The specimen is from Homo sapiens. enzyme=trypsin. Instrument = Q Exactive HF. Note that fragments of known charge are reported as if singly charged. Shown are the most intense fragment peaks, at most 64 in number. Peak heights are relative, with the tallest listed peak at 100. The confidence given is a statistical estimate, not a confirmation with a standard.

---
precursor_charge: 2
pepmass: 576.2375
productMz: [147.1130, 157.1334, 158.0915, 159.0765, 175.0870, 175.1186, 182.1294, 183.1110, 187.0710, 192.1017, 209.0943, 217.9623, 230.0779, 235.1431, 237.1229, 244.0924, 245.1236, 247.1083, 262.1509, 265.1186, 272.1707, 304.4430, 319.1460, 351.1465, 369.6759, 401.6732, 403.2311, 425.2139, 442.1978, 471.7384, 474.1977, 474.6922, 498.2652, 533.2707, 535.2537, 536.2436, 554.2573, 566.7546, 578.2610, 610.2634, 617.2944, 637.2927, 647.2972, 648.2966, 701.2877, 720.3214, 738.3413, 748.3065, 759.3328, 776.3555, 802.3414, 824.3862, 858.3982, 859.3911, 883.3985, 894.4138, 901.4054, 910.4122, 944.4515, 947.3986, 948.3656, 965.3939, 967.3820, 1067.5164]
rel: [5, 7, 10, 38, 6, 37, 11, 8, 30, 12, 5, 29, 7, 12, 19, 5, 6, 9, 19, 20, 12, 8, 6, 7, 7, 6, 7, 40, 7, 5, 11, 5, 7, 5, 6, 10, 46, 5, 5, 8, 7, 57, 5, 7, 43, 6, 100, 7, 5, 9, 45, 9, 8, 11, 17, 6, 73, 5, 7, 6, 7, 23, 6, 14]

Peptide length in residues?
9 residues in total.

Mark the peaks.
175.1186	y1 +R
262.1509	y2 +S
425.2139	y3 +Y
554.2573	y4 +E
701.2877	y5 +M(ox)
351.1465	y5(2+)
802.3414	y6 +T
401.6732	y6(2+)
965.3939	y7 +Y
187.0710	b2 +GE
158.0915	y1-NH3
245.1236	y2-NH3
536.2436	y4-H2O
637.2927	y5-CH4SO
738.3413	y6-CH4SO
369.6759	y6-CH4SO(2+)
901.4054	y7-CH4SO
947.3986	y7-H2O
948.3656	y7-NH3
474.1977	y7-H2O(2+)
474.6922	y7-NH3(2+)
159.0765	a2

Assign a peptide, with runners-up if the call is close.
GEYTM(ox)EYSR
ID confidence: 0.99